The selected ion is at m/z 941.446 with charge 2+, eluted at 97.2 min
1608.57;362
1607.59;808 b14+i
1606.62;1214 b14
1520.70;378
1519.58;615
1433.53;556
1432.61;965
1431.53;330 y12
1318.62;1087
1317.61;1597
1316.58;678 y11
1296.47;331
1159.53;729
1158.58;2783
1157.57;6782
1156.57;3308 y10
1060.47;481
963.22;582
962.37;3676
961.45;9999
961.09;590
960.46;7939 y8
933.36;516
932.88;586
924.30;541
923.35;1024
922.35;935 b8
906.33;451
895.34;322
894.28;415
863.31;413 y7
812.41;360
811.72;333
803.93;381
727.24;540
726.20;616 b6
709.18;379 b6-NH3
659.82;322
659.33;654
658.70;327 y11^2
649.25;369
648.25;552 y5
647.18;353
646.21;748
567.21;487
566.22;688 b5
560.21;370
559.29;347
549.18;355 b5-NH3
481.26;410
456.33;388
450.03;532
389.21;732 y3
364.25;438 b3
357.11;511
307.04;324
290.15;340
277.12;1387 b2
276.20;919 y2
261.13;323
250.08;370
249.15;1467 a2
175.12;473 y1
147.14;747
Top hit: YLSSDC(cam)PVPSQC(cam)VLTR - 0.99
Calculated monoisotopic mass: 1880.8761 Da
Share of listed intensity explained: 35%
Bonds covered: 11 of 15
Taxon: Mus musculus
Neutral mass: 1880.877 Da

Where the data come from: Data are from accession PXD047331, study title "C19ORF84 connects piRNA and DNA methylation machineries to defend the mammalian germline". Biological source: Mus musculus. The study examines how the piRNA pathway directs DNA methylation of young transposons in the male mouse germline, identifying C19ORF84 as a partner of SPOCD1 that links it to the de novo methylation machinery. Immunoprecipitation-mass spectrometry of tagged germline proteins was used to define interactors; this run is an HA-tagged DNMT3L pull-down. enzyme=trypsin. Acquisition: HCD on Orbitrap Fusion Lumos. Expect fragment mass errors of up to 0.5 m/z.